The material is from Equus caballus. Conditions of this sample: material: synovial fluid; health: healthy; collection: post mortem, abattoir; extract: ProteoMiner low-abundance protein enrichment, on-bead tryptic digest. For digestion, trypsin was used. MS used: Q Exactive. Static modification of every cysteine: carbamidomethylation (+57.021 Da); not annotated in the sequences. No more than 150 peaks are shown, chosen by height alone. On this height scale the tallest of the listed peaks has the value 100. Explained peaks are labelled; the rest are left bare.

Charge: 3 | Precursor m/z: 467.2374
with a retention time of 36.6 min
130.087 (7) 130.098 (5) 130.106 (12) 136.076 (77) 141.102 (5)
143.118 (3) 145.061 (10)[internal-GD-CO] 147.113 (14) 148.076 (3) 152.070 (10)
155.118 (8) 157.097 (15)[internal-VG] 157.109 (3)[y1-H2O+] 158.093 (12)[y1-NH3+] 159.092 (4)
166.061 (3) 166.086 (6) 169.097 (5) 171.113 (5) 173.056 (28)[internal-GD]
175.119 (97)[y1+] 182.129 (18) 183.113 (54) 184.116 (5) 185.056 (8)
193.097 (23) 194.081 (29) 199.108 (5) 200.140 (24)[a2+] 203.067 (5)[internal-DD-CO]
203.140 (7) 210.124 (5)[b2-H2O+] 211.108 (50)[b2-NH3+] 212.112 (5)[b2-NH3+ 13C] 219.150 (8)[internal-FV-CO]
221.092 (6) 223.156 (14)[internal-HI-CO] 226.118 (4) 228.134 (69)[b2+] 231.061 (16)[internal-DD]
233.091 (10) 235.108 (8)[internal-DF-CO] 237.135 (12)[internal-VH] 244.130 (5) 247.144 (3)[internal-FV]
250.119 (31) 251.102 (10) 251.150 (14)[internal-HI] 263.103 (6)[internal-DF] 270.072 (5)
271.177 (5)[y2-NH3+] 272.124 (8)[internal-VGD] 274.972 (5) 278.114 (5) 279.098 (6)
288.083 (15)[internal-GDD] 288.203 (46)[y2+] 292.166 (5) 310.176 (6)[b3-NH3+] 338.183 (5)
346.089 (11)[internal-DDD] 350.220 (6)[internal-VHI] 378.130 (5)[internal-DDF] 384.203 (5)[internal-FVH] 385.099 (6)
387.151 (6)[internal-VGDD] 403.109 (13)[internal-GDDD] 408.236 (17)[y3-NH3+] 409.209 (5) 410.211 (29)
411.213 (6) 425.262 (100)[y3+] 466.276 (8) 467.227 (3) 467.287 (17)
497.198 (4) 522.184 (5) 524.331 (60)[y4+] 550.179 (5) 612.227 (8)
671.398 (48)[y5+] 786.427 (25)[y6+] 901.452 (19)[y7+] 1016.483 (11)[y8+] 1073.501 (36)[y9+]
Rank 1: VQVGDDDFVHIR
Assignment confidence: near certain
Modifications: none
Elemental formula: C61H94N18O20
Error: +0.9 ppm
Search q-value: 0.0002
Precursor neutral mass: 1398.690 Da